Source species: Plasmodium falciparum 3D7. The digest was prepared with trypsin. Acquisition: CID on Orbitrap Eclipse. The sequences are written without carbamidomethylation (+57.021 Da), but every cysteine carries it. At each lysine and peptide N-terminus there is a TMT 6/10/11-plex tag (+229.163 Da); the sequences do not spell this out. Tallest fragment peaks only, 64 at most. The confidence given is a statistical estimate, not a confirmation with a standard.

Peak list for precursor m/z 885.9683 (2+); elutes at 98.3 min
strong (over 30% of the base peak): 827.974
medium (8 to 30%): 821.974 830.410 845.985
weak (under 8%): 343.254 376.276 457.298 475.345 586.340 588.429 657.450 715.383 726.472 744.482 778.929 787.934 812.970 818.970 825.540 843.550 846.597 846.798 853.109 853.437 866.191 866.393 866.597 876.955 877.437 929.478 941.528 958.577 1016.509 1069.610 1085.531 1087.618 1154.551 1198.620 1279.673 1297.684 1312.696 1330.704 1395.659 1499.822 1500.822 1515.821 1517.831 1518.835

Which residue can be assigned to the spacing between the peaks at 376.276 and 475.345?
The distance between the peaks is 99.069, which fits the residue mass of valine (V), 99.068.

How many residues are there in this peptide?
11 residues in total.

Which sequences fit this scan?
LNEEDVSS(+79.97)LVK
Est. probability: 0.98

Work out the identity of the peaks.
{"b1": 343.25, "y1": 376.28, "b2": 457.30, "y2": 475.35, "b3": 586.34, "y3": 588.43, "y4-H3PO4": 657.45, "b4": 715.38, "y5-H3PO4": 744.48, "b5": 830.41, "y6-H3PO4": 843.55, "b6": 929.48, "y6": 941.53, "y7-H3PO4": 958.58, "b7": 1016.51, "b8-H3PO4": 1085.53, "y8-H3PO4": 1087.62, "b9-H3PO4": 1198.62, "b10-H3PO4": 1297.68, "y10-H3PO4": 1330.70, "b10": 1395.66}

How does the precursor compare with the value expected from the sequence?
m/z calculated: 885.9682. Resulting error: +0.1 ppm.

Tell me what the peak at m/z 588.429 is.
That peak, m/z 588.429, is y3: the last 3 residues (LVK), charge 1+.

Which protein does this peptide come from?
CCR4-NOT transcription complex subunit 4, putative (PF3D7_1235300, Q8I569), residues 502 to 512.

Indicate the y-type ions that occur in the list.
y1, y2, y3 and y6.